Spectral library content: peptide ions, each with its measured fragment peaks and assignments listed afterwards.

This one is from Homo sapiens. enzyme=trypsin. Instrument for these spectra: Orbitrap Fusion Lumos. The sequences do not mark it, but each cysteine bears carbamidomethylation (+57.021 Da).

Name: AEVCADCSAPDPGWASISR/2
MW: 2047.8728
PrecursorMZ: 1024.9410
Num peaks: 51
159.09 2 immonium W
173.09 4 a(2)
175.12 3 y(1)
201.09 10 b(2)
204.08 2 internal CA-CO
232.08 3 internal CA
232.11 1 internal VC-CO
245.88 1
260.11 5 internal VC
262.15 7 y(2)
288.89 1
300.16 6 b(3)
317.18 2
319.11 2 internal CSA
331.14 2 internal VCA
341.15 3
347.10 10 internal CAD
364.13 2
369.18 3
371.14 2
375.24 2 y(3)
416.12 3
440.21 2
446.17 3 internal VCAD
460.19 2 b(4)
462.27 7 y(4)
507.13 3 internal CADC
531.22 2 b(5)
533.30 9 y(5)
646.25 4 b(6)
665.21 2
719.38 3 y(6)
761.40 2
776.41 3 y(7)
855.45 2 y(8)-H2O
873.46 100 y(8)
874.63 1
988.48 2 y(9)
1008.44 2
1067.52 2 y(10)-H2O
1068.52 2 y(10)-NH3
1085.54 41 y(10)
1156.57 12 y(11)
1174.55 11
1243.61 10 y(12)
1303.59 2
1403.63 10 y(13)
1518.67 10 y(14)
1520.69 2
1589.70 8 y(15)
1751.75 2
Match probability: 0.99